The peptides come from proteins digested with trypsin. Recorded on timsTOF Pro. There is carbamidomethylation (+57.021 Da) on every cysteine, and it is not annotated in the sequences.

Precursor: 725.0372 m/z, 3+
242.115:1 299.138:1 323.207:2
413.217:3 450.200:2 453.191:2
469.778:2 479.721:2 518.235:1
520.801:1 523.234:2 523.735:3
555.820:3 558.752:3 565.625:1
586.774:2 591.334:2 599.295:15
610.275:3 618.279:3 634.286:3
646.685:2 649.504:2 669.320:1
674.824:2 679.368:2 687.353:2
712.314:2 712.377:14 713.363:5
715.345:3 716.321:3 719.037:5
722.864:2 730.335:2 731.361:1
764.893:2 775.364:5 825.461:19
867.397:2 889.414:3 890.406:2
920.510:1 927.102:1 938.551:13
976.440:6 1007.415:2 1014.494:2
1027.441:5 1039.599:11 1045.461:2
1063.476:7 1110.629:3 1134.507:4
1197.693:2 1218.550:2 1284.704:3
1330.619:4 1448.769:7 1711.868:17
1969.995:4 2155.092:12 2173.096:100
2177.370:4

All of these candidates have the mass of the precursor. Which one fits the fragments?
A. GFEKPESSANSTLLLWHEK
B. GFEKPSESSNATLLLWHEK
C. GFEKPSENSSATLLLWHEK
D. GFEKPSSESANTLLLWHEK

The answer is C.

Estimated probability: 0.99
Interpreted peaks:
413.217	y3
453.191	internal WHE
469.778	y7++
479.721	b9-H2O++
523.234	b10-H2O++
523.735	b10-NH3++
555.820	y9++
558.752	b11-H2O++
599.295	y4
618.279	b12++
674.824	b13++
712.377	y5
719.037	parent-H2O+++
722.864	b14-NH3++
731.361	b14++
775.364	b7
825.461	y6
889.414	b8
938.551	y7
976.440	b9
1039.599	y8
1045.461	b10-H2O
1063.476	b10
1110.629	y9
1134.507	b11
1218.550	b12-NH3
1284.704	y11
1330.619	b13-H2O
1711.868	y15
2173.096	parent